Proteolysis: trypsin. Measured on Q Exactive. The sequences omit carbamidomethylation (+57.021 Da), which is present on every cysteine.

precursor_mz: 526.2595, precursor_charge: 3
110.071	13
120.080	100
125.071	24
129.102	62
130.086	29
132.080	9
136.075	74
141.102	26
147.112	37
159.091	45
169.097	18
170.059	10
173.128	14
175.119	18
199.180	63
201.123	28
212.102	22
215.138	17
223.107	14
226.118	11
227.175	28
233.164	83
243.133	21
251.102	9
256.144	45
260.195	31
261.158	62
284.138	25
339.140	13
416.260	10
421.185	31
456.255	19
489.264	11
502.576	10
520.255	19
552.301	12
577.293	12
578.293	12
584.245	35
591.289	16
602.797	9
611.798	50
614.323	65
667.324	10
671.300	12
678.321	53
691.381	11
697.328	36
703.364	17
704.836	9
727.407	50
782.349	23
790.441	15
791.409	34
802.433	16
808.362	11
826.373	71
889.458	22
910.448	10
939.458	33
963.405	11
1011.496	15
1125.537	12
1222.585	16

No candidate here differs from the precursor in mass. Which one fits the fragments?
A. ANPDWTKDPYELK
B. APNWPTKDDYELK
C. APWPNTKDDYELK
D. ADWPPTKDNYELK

APWPNTKDDYELK, option C. Number of matched b and y ions: 4 for A, 9 for B, 12 for C and 3 for D.

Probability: 99%
Fragment assignments: 129.10 y1-H2O, 130.09 y1-NH3, 136.08 imm Y, 141.10 a2, 147.11 y1, 159.09 imm W, 169.10 b2, 260.20 y2, 502.58 y12(3+), 520.26 p-H2O(3+), 552.30 y4, 602.80 y10-H2O(2+), 611.80 y10(2+), 667.32 b6, 671.30 int PNTKDD, 704.84 y11(2+), 782.35 y6, 910.45 b8, 1011.50 y8, 1125.54 y9, 1222.59 y10